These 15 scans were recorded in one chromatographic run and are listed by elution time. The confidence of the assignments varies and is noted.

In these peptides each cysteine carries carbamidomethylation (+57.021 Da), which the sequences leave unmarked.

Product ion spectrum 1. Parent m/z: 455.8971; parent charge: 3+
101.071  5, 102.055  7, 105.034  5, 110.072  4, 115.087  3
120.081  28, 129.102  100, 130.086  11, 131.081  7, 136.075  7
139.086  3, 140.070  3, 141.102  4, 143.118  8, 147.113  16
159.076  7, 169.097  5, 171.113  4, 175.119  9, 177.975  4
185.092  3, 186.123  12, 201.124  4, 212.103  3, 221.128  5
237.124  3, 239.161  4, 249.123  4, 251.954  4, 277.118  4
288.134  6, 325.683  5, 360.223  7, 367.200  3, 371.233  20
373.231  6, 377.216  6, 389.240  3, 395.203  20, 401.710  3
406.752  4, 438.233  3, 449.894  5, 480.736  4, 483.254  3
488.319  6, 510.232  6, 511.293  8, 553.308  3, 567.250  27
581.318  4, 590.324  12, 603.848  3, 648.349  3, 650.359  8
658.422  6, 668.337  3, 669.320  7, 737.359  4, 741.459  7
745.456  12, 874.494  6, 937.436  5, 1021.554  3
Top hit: QTAKAEGLGDGYR [99%]
Error: +0.8 ppm; Bonds covered: 6 of 12; From protein: Adenosine 5'-monophosphoramidase HINT2 (HINT2, Q9BX68); Taxon: Homo sapiens; Precursor neutral mass: 1364.669 Da
Peak identities:
101.071: a1+
102.055: imm(E)
136.075: imm(Y)
175.119: y1+
212.103: b2-H2O+
395.203: y3+
449.894: parent-H2O+++
483.254: b5-NH3+
510.232: y4+
567.250: y5+
668.337: b7-H2O+
669.320: b7-NH3+
737.359: y7+
937.436: y9+
Likely also present: GKGTFESGLKGGVK, charge 3, m/z 455.59; its peaks: y1+ 147.113, b2+ 186.123, y4+ 360.223, y5+ 488.319, y7+ 658.422, y8+ 745.456, y9+ 874.494

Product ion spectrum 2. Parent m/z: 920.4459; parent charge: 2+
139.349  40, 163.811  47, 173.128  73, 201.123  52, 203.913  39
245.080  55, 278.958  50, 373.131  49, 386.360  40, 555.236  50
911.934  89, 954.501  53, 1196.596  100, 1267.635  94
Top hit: SLDEQANQENDALHKK [90%]
Error: +0.7 ppm; Bonds covered: 4 of 15; From protein: GTP-binding protein 10 (GTPBP10, A4D1E9); Taxon: Homo sapiens; Precursor neutral mass: 1838.877 Da
Peak identities:
173.128: a2+
201.123: b2+
555.236: b5-H2O+
911.934: parent-NH3++
954.501: y8+
1196.596: y10+
1267.635: y11+

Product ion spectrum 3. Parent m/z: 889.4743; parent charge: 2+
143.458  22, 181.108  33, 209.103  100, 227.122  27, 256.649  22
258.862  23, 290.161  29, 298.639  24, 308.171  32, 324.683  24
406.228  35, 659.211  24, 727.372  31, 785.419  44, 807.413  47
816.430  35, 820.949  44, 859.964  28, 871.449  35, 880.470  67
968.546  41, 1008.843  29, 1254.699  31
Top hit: HAVSEGTKAVTKYTSAK [90%]
Error: -1.7 ppm; Bonds covered: 7 of 16; Precursor neutral mass: 1776.934 Da
Peak identities:
181.108: a2+
209.103: b2+
290.161: b3-H2O+
308.171: b3+
406.228: y4+
727.372: y14-NH3++
785.419: y15++
807.413: b16-H2O++
816.430: b16++
820.949: y16++
880.470: parent-H2O++
968.546: y9+
1254.699: y12+

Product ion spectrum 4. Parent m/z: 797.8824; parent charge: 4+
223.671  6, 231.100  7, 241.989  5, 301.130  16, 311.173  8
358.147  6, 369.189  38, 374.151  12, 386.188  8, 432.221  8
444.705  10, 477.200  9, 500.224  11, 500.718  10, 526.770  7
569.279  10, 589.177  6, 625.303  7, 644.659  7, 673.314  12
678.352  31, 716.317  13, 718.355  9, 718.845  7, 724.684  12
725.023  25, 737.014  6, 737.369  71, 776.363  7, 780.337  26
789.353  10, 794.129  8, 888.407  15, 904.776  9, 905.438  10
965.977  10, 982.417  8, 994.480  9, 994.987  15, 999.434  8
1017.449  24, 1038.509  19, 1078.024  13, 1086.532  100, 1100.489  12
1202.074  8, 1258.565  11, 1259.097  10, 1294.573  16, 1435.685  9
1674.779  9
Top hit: MKGCPVNTEPSGPTCEKKTYSVPAHQER [90%]
Error: +4.9 ppm; Bonds covered: 10 of 27; From protein: Holocytochrome c-type synthase (HCCS, P53701); Taxon: Homo sapiens; Precursor neutral mass: 3187.500 Da
Peak identities:
311.173: PVN internal
369.189: y6++
432.221: y3+
444.705: b8++
477.200: b4+
500.224: b9-H2O++
500.718: b9-NH3++
569.279: y4+
673.314: b6+
724.684: y19+++
725.023: y19+++ M+1
737.369: y6+
888.407: b8+
904.776: y24+++
965.977: y16++
994.480: y17++
994.987: y17++ M+1
999.434: b9-H2O+
1017.449: b9+
1078.024: y19-NH3++
1086.532: y9+
1258.565: b12+

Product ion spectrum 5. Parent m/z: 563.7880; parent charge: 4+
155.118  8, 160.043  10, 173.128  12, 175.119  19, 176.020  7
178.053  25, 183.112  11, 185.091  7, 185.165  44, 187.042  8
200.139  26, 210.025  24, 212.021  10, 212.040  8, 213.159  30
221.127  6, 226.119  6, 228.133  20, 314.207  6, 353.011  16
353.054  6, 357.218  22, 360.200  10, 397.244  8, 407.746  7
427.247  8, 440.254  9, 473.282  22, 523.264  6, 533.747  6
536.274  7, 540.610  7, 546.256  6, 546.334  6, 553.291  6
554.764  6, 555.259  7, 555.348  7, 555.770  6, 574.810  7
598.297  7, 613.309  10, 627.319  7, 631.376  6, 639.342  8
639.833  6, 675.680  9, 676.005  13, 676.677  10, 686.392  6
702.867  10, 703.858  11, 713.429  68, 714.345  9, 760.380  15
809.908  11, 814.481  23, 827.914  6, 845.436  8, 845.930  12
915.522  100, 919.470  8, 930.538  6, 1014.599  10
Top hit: EREKLHAVNAEECNVLQGR [90%]
Error: +4.5 ppm; Bonds covered: 8 of 18; From protein: Enoyl-CoA delta isomerase 2 (ECI2, O75521); Taxon: Homo sapiens; Precursor neutral mass: 2251.123 Da
Peak identities:
175.119: y1+
360.200: y3+
473.282: y4+
574.810: b10++
613.309: y16+++
639.342: b11++
686.392: y6+
703.858: b12++
919.470: y16++
Likely also present: IVTTPQTVLR, charge 2, m/z 564.34; its peaks: b2+ 213.159, b3+ 314.207, y6+ 713.429, y7+ 814.481, y8+ 915.522, y9+ 1014.599

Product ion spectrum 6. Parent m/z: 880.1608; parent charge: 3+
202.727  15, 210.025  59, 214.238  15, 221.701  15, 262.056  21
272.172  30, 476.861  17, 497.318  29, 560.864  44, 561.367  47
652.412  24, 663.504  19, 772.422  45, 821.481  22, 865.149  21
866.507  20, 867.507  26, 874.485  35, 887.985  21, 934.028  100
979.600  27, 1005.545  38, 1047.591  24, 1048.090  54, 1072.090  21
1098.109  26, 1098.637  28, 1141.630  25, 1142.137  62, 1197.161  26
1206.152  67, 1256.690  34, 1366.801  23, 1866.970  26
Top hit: KVESTGAVPEFKEEKLQLQPKPR [90%]
Error: +4.4 ppm; Bonds covered: 9 of 22; From protein: Hydroxysteroid dehydrogenase-like protein 2 (HSDL2, Q6YN16); Taxon: Homo sapiens; Precursor neutral mass: 2637.461 Da
Peak identities:
272.172: y2+
497.318: y4+
772.422: b8+
866.507: y7+
874.485: parent-NH3+++
934.028: y15++
979.600: y8+
1047.591: y18++
1048.090: y18++ M+1
1098.109: y19++
1141.630: y20++
1142.137: y20++ M+1
1197.161: y21-H2O++
1206.152: y21++

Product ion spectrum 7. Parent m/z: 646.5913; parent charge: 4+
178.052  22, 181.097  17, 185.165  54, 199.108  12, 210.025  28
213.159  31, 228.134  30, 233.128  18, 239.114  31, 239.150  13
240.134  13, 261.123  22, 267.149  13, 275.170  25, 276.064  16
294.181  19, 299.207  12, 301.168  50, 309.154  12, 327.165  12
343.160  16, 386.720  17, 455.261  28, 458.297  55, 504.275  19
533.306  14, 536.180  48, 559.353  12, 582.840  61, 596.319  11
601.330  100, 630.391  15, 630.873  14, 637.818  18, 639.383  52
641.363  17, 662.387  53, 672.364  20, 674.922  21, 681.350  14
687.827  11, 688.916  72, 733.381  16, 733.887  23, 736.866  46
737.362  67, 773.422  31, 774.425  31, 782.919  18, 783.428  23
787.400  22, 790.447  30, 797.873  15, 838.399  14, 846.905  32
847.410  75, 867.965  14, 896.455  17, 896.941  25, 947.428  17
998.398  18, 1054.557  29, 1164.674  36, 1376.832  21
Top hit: LVPRKDLLVENVPYCDAPTQKQ [90%]
Error: -6.4 ppm; Bonds covered: 9 of 21; From protein: Complex III assembly factor LYRM7 (LYRM7, Q5U5X0); Taxon: Homo sapiens; Precursor neutral mass: 2582.336 Da
Peak identities:
185.165: a2+
213.159: b2+
275.170: y2+
301.168: y5++
309.154: PTQ-H2O internal
327.165: PTQ internal
343.160: VEN internal
455.261: PTQK internal
504.275: y4+
536.180: PYCD internal
601.330: y5+
630.873: b11-NH3++
639.383: b11++
672.364: y6+
688.916: b12++
787.400: y7+
947.428: y8+
1376.832: b12+
Likely also present: VGAVDADKHHSLGGQYGVQGFPTIK, charge 4, m/z 646.08; its peaks: b3+ 228.134, y4+ 458.297, y6+ 662.387, y7+ 790.447

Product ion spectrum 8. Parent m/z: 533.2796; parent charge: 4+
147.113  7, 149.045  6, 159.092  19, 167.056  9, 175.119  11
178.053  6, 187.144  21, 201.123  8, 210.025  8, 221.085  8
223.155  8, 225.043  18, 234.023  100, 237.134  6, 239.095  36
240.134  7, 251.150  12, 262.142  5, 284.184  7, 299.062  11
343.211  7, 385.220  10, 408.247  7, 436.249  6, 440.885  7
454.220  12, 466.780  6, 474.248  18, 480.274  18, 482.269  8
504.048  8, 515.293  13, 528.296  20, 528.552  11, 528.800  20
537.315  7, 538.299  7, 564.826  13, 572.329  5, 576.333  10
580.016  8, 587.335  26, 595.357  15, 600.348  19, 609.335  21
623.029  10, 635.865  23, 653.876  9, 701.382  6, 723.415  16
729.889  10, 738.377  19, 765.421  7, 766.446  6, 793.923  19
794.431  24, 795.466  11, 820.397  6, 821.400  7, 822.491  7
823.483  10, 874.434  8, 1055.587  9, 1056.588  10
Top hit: AAQLCGAGMAAVVDKIRENR [99%]
Error: +2.8 ppm; Bonds covered: 10 of 19; Precursor neutral mass: 2129.089 Da
Peak identities:
175.119: y1+
408.247: y6++
515.293: y8++
564.826: y9++
600.348: y10++
635.865: y11++
701.382: y12++
729.889: y13++
765.421: y14++
793.923: y15++
794.431: y15++ M+1
Likely also present: LRDPLQVHLPLRQIGEKD, charge 4, m/z 532.56; its peaks: y2+ 262.142, b3+ 385.220, b4+ 482.269, b5+ 595.357, b6+ 723.415, y9+ 1055.587

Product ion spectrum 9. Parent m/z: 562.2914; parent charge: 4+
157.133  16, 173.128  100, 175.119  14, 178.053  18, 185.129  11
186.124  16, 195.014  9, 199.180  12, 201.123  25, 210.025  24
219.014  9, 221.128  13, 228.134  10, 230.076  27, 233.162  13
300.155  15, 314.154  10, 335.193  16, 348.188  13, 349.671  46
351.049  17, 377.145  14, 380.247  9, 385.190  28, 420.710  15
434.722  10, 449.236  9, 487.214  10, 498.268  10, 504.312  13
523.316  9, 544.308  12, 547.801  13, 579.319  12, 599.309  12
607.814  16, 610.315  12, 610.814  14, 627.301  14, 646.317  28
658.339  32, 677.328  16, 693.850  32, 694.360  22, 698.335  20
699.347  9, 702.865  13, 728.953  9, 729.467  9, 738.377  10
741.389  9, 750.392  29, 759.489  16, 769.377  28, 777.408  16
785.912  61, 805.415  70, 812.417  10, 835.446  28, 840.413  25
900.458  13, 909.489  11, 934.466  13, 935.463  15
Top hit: TVDNFVALATGEKGFGYKNSK [90%]
Error: -0.6 ppm; Bonds covered: 9 of 20; Precursor neutral mass: 2245.136 Da
Peak identities:
173.128: a2+
201.123: b2+
348.188: y3+
377.145: DNF internal
599.309: y11-NH3++
607.814: y11++
658.339: y12++
693.850: y13++
741.389: y14-H2O++
750.392: y14++
777.408: y15-NH3++
785.912: y15++
835.446: y16++
900.458: y8+
Likely also present: RHEGFAAALGDGKEPEGIFSR, charge 4, m/z 561.78; its peaks: y1+ 175.119, b5+ 627.301, b6+ 698.335, b7+ 769.377, y7+ 805.415, b8+ 840.413, y8+ 934.466

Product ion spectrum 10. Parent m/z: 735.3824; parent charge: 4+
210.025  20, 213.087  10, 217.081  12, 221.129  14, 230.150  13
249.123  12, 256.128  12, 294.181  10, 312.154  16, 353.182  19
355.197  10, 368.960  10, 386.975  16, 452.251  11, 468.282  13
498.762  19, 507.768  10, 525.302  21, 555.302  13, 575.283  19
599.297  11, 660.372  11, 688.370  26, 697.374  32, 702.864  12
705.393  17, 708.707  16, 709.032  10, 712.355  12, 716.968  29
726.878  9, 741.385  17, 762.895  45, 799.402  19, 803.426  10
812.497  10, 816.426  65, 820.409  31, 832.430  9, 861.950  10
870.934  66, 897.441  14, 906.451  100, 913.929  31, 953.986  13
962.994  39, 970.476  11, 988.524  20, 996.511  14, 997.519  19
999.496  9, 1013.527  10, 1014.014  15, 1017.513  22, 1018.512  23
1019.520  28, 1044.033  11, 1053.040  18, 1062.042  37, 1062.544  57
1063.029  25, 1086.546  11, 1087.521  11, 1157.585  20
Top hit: IPSAVGYQPTLATDMGTMQERITTTKK [90%]
Error: +2.2 ppm; Bonds covered: 11 of 26; Precursor neutral mass: 2937.500 Da
Peak identities:
217.081: TD internal
230.150: y4-H2O++
256.128: PSA internal
355.197: PSAV internal
468.282: b5+
525.302: b6+
575.283: PSAVGY internal
660.372: a7+
688.370: b7+
697.374: y12++
762.895: y13++
799.402: b8-NH3+
816.426: b8+
820.409: y14++
870.934: y15++
897.441: y16-H2O++
906.451: y16++
953.986: y17-H2O++
962.994: y17++
996.511: b10-H2O+
1013.527: y18++
1053.040: y19-H2O++
1062.042: y19++
1062.544: y19++ M+1

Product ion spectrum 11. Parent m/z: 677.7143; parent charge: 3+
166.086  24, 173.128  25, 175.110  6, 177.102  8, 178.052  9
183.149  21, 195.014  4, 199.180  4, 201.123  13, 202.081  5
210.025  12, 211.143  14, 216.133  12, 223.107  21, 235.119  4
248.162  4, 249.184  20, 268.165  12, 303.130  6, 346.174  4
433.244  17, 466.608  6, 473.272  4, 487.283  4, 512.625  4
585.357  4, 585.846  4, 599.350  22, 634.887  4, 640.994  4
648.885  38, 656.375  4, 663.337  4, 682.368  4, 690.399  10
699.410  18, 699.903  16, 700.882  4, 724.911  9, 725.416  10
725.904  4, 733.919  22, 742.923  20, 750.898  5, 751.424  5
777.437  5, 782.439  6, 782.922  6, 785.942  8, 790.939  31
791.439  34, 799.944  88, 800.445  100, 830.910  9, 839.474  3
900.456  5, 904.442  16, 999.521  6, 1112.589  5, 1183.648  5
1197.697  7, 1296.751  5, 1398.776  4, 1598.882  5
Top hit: SISKALVERGGVVTSNPLGF [90%]
Error: +2.5 ppm; Bonds covered: 9 of 19; From protein: Very long-chain specific acyl-CoA dehydrogenase, mitochondrial (ACADVL, P49748); Taxon: Homo sapiens; Precursor neutral mass: 2030.121 Da
Peak identities:
166.086: y1+
173.128: a2+
183.149: PL-CO internal
201.123: b2+
202.081: SN internal
211.143: PL internal
216.133: SK internal
223.107: y2+
268.165: PLG internal
303.130: TSN internal
433.244: y4+
487.283: b5+
599.350: b12++
648.885: b13++
690.399: b14-H2O++
699.410: b14++
733.919: b15-H2O++
742.923: b15++
790.939: b16-H2O++
791.439: b16-NH3++
799.944: b16++
800.445: b16++ M+1
839.474: b17-H2O++
1197.697: b12+
1296.751: b13+
1598.882: b16+

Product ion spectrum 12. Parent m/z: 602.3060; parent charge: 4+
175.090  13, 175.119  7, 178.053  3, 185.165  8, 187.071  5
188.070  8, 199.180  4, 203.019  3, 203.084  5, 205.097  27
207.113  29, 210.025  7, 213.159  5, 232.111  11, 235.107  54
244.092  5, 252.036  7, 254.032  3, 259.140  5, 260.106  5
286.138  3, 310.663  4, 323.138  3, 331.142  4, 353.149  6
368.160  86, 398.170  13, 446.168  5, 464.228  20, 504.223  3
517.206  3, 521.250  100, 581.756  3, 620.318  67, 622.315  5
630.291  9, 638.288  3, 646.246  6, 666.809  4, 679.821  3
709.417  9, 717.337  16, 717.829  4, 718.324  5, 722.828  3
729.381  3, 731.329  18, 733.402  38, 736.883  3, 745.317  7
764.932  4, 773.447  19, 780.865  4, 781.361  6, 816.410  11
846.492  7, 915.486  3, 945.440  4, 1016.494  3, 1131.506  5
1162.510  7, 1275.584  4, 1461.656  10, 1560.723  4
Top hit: AMQDAEVSKSDIGEVILVGGMTR [99%]
Error: +0.8 ppm; Bonds covered: 16 of 22; Precursor neutral mass: 2405.195 Da
Peak identities:
175.090: a2+
175.119: y1+
185.165: VI-CO internal
187.071: DA internal
203.084: b2+
213.159: VI internal
232.111: MQ-CO internal
244.092: QD internal
259.140: y2-NH3+
260.106: MQ internal
286.138: DIG internal
310.663: y6++
331.142: b3+
446.168: b4+
464.228: y4+
504.223: y5-NH3+
517.206: b5+
521.250: y5+
581.756: b11++
620.318: y6+
646.246: b6+
666.809: b13++
731.329: b14++
733.402: y7+
745.317: b7+
780.865: b15++
781.361: b15++ M+1
846.492: y8+
1162.510: b11+
1275.584: b12+
1461.656: b14+
1560.723: b15+

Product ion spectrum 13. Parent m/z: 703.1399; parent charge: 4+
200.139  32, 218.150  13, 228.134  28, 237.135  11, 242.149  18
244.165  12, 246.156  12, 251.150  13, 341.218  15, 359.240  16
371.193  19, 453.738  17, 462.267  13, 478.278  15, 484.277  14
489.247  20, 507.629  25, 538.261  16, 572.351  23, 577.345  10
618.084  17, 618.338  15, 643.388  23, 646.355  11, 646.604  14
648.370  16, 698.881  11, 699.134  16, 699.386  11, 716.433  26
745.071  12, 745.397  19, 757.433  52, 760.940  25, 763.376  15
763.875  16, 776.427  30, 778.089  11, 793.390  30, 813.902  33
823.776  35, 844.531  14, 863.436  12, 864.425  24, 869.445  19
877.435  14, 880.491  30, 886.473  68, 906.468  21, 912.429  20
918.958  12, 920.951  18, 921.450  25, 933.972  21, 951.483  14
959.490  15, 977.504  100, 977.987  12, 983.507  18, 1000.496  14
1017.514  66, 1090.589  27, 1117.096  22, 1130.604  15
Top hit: NLLHVTDTGVGMTREELVKNLGTIAK [90%]
Error: +4.9 ppm; Bonds covered: 11 of 25; Precursor neutral mass: 2808.530 Da
Peak identities:
200.139: a2+
218.150: y2+
228.134: b2+
341.218: b3+
478.278: b4+
577.345: b5+
618.084: y23++++
618.338: y23++++ M+1
646.355: y24++++
646.604: y24++++ M+1
698.881: parent-NH3++++
699.134: parent-NH3++++ M+1
699.386: parent-NH3++++ M+2
716.433: y7+
745.071: y21+++
778.089: y22+++
823.776: y23+++
844.531: y8+
877.435: b16++
880.491: y16++
933.972: b17++
951.483: b9+
983.507: b18++
1117.096: y21++

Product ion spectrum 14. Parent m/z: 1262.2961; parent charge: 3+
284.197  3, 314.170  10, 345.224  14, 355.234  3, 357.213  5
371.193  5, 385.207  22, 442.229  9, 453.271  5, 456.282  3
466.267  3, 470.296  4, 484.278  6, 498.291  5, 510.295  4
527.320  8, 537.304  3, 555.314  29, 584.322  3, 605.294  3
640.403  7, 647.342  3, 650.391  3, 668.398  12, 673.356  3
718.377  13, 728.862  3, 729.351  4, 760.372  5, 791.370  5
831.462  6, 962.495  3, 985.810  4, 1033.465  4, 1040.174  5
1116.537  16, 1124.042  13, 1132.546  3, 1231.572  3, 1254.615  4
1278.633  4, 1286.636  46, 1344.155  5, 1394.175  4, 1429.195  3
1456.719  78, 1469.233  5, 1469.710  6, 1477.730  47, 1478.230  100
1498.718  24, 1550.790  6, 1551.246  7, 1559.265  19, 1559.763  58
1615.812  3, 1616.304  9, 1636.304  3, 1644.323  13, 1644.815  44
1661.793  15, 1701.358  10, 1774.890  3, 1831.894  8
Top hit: AIAELGIYPAVDPLDSTSRIMDPNIVGSEHYDVAR [90%]
Error: -3.0 ppm; Bonds covered: 14 of 34; From protein: ATP synthase F(1) complex subunit beta, mitochondrial (ATP5F1B, P06576); Taxon: Homo sapiens; Precursor neutral mass: 3783.866 Da
Peak identities:
284.197: LGI internal
314.170: IAE internal
345.224: y3+
357.213: a4+
371.193: AELG internal
385.207: b4+
470.296: a5+
498.291: b5+
527.320: a6+
537.304: b6-H2O+
555.314: b6+
605.294: y5-H2O+
640.403: a7+
650.391: b7-H2O+
668.398: b7+
728.862: y13++
760.372: y6+
831.462: b8+
1033.465: y9+
1124.042: y20++
1132.546: y10+
1286.636: y23++
1344.155: y24++
1429.195: y26++
1456.719: y13+
1469.233: y27-NH3++
1477.730: y27++
1478.230: y27++ M+1
1559.265: y28++
1559.763: y28++ M+1
1615.812: y29++
1616.304: y29++ M+1
1644.323: y30++
1644.815: y30++ M+1

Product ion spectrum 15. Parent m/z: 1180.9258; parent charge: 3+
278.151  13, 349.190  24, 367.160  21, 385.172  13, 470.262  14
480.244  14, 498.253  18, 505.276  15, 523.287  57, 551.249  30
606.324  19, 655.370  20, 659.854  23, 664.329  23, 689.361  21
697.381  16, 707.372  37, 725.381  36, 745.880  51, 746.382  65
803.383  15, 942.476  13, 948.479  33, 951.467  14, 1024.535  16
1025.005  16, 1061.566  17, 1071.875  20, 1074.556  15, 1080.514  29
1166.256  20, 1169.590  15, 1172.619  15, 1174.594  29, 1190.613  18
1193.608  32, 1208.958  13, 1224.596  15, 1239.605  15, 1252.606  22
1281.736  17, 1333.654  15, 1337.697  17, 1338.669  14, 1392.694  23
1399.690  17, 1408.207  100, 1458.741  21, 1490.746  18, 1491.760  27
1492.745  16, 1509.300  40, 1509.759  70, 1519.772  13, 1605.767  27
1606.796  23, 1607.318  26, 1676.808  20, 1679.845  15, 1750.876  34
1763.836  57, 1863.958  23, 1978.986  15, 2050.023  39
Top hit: [Gln->pyro-Glu]-QSKPVTTPEEIAQVATISANGDKDIGNIISDAM[Oxidation]K [75%]; or [Gln->pyro-Glu]-QSKPVTTP[Oxidation]EEIAQVATISANGDKDIGNIISDAMK [15%]
The peaks do not settle the modification site.
From protein: 60 kDa heat shock protein, mitochondrial (Hspd1, P63038); Taxon: Mus musculus; Precursor neutral mass: 3539.756 Da
Peak identities for the leading candidate:
505.276: b5-H2O+
523.287: b5+
606.324: b6-H2O+
707.372: b7-H2O+
725.381: b7+
746.382: b14++
951.467: b9+
1080.514: b10+
1174.594: y23++
1193.608: b11+
1392.694: b13+
1399.690: y27-H2O++
1491.760: b14+
1492.745: y14+
1509.759: y29++
1606.796: y15+
1863.958: b18+
1978.986: y19+
2050.023: y20+

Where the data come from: Species listed for the study: Homo sapiens and Mus musculus. The digestion used trypsin. For these measurements the instrument was Q Exactive.